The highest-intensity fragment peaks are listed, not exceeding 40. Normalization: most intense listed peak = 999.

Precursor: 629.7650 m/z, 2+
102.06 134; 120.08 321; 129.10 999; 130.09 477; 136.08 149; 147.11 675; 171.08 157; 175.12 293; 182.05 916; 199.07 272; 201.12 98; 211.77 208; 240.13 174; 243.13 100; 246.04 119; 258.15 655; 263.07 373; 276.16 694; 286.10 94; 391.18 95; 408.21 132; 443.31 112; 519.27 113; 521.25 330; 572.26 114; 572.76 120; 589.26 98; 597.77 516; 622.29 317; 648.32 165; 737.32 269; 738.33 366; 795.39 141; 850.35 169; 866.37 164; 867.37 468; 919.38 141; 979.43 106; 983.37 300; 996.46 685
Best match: DM[+15.9949]SNFEKDEK, 0.99
Molecular formula: C51H79N13O22S | Matched intensity: 62% | Cleavages seen: 8 of 9 | Protein match: ABC-type transport system, oligopeptide-family extracellular solute-binding protein (oppA, Q18A51) | Residues: 252-261 | Organism: Clostridioides difficile | Measured neutral mass: 1257.515 Da
Assignments:
147.11  y1
276.16  y2
391.18  y3
519.27  y4
648.32  y5
795.39  y6
996.46  y8
572.26  y9++
263.07  b2
983.37  b8
129.10  y1-H2O
130.09  y1-NH3
258.15  y2-H2O
979.43  y8-NH3
199.07  b2-CH4SO
286.10  b3-CH4SO
850.35  b7-H2O
919.38  b8-CH4SO
597.77  precursor-CH4SO++
102.06  imm. E
120.08  imm. F
572.76  y9++ isotope

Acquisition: Organism: Clostridioides difficile 630. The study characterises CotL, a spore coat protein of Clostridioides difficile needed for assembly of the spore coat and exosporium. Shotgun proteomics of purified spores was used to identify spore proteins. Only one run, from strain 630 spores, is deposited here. Experimental condition: strain: 630; material: spores; extract: total spore proteins, urea 8 M. Proteins were proteolysed with trypsin. Spectra were recorded on Q Exactive HF using HCD fragmentation.